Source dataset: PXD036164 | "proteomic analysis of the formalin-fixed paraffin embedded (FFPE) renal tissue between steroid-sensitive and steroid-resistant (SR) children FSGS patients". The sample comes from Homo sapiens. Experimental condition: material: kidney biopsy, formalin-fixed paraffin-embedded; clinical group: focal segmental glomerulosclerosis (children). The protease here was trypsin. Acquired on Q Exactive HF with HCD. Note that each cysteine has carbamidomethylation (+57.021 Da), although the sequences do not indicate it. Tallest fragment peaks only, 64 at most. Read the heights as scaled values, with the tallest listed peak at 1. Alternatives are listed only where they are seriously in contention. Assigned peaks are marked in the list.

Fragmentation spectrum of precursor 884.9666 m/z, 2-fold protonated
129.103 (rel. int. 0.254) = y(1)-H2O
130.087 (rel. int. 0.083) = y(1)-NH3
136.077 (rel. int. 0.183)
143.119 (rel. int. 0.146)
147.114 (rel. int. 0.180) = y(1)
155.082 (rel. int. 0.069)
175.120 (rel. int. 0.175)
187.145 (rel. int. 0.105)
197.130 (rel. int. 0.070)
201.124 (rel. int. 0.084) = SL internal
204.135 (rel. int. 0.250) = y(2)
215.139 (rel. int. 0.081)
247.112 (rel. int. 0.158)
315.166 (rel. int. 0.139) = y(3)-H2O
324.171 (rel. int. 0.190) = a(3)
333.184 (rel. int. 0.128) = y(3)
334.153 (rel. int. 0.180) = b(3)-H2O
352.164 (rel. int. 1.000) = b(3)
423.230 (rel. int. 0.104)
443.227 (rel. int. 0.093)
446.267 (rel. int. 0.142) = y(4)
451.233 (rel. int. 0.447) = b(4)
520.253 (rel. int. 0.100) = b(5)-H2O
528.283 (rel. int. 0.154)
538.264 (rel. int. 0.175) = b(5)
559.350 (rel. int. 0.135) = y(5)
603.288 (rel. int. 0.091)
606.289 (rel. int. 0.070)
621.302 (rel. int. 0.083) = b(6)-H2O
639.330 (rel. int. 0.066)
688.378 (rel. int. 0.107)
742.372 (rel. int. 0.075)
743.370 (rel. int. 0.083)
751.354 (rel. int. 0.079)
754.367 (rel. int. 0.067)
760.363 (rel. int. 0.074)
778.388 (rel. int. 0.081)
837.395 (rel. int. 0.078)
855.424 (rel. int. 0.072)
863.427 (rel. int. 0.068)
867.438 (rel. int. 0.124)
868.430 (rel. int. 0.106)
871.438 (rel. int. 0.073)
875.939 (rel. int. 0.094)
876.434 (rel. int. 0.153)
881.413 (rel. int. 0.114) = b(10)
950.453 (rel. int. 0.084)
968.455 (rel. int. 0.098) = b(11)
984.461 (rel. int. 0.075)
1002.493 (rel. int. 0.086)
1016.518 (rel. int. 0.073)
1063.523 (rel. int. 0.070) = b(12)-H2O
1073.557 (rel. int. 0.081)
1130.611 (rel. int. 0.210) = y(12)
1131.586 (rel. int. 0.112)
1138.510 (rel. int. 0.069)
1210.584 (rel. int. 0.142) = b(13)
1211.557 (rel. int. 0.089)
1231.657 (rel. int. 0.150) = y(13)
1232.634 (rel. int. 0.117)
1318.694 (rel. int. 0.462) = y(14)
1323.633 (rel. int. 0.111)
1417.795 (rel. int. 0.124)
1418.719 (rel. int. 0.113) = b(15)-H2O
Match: [Formyl]-VSHVSTGGGASLELLEGK (highly likely)
Modifications: formylation on the N-terminus
Calculated mass: 1767.9003 Da
Error: +10.4 ppm
Observed mass: 1767.919 Da